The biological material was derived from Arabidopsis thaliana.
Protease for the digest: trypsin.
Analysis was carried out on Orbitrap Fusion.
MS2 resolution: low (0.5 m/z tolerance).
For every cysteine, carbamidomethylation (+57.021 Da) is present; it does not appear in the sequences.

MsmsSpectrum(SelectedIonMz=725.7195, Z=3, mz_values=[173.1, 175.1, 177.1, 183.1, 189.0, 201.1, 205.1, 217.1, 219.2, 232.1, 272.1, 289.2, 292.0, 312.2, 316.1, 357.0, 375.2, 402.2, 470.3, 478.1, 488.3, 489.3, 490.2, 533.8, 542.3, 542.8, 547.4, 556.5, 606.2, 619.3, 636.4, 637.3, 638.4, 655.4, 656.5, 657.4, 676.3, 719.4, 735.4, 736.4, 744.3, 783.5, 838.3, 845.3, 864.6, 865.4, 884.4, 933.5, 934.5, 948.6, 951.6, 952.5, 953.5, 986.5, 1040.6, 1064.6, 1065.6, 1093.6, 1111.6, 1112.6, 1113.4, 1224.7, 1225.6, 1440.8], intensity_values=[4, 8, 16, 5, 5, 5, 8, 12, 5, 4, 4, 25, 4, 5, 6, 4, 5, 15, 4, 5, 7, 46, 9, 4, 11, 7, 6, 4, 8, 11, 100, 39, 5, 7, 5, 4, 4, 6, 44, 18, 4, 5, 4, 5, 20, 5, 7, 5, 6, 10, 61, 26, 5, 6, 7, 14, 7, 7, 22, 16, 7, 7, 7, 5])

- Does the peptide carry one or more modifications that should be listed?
  The answer is no.

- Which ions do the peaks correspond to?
  175.1 y1, 232.1 y2, 289.2 y3, 402.2 y4, 489.3 y5, 636.4 y6, 735.4 y7, 864.6 y8, 951.6 y9, 1064.6 y10, 205.1 b2, 948.6 b9, 1111.6 b10, 556.5 b10++, 1224.7 b11, 1440.8 b13, 375.2 b4-H2O, 488.3 b5-H2O, 1093.6 b10-H2O, 547.4 b10-H2O++, 177.1 a2, 619.3 b6 or y6-NH3, 490.2 y5 13C, 637.3 y6 13C, 736.4 y7 13C, 865.4 y8 13C, 952.5 y9 13C, 1065.6 y10 13C, 1112.6 b10 13C, 1225.6 b11 13C

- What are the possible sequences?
  1. GFSTLLKNSYLSEVFSIGGR, 0.99